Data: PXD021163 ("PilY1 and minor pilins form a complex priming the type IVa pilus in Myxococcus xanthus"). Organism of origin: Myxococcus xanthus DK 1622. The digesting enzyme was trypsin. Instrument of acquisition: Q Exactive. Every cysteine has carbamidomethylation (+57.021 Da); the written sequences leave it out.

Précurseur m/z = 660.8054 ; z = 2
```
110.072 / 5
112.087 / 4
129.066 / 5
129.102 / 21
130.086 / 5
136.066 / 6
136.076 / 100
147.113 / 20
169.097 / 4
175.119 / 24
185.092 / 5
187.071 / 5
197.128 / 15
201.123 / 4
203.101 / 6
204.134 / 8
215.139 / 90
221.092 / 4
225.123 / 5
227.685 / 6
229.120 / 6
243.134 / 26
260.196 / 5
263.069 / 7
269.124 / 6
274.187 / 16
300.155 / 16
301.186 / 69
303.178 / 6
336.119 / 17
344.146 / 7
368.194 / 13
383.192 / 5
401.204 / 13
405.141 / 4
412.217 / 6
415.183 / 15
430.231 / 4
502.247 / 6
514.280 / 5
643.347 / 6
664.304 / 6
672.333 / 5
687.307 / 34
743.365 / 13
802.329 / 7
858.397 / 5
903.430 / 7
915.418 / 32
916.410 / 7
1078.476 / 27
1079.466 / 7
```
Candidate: EIYGDANQEPGK 99%
Elemental formula: C56H85N15O22 | Calculated monoisotopic mass: 1319.5994 Da | Error: -2.4 ppm | Matched intensity: 62% | Bonds covered: 9 of 11 | Source protein: Mixed type I polyketide synthase-peptide synthetase (MXAN_3933, Q1D5G0) | Location: 3033-3044 | Protein's organism: Myxococcus xanthus
Peak assignments: 136.076 [imm Y], 215.139 [a2+], 301.186 [y3+], 915.418 [y9+], 1078.476 [y10+], 243.134 [b2+], 129.102 [y1-H2O+], 147.113 [y1+], 336.119 [int(YGD)], 743.365 [y7+], 204.134 [y2+], 412.217 [y4-H2O+], 225.123 [b2-H2O+], 672.333 [y6+], 858.397 [y8+], 187.071 [int(DA)], 130.086 [y1-NH3+], 430.231 [y4+], 221.092 [int(YG)]